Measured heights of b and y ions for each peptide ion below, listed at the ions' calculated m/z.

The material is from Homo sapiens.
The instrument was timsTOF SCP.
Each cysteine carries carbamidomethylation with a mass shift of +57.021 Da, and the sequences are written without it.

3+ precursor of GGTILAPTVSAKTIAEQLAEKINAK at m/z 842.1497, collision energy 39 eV
* 216.098=100% [b3]
* 218.150=27% [y2]
* 329.182=85% [b4]
* 332.193=50% [y3]
* 442.266=62% [b5]
* 445.277=43% [y4]
* 513.303=50% [b6]
* 573.372=43% [y5]
* 610.356=47% [b7]
* 702.414=19% [y6]
* 711.404=38% [b8]
* 773.452=29% [y7]
* 778.954=47% [y14²⁺]
* 857.989=22% [y16²⁺]
* 886.536=52% [y8]
* 907.523=69% [y17²⁺]
* 968.541=39% [b11]
* 1006.573=22% [y19²⁺]
* 1042.092=36% [y20²⁺]
* 1098.634=38% [y21²⁺]
* 1143.637=16% [y10]
* 1214.674=18% [y11]
* 1556.901=7% [y14]

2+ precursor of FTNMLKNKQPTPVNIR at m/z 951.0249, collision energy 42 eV
* 363.166=37% [b3]
* 494.207=37% [b4]
* 598.367=65% [y5]
* 607.291=65% [b5]
* 735.386=88% [b6]
* 796.468=100% [y7]
* 849.429=91% [b7]
* 977.524=31% [b8]
* 1052.621=59% [y9]
* 1105.582=13% [b9]
* 1294.759=50% [y11]

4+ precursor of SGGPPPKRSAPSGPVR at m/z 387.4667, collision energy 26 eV
* 274.187=33% [y2]
* 371.240=24% [y3]
* 389.222=24% [b8²⁺]
* 396.188=4% [b5]
* 428.262=18% [y4]
* 463.762=23% [y9²⁺]
* 515.294=23% [y5]
* 576.336=51% [y11²⁺]
* 612.346=20% [y6]
* 621.336=18% [b7]
* 624.862=100% [y12²⁺]
* 673.389=27% [y13²⁺]
* 683.383=9% [y7]
* 701.899=21% [y14²⁺]
* 770.416=14% [y8]
* 777.437=11% [b8]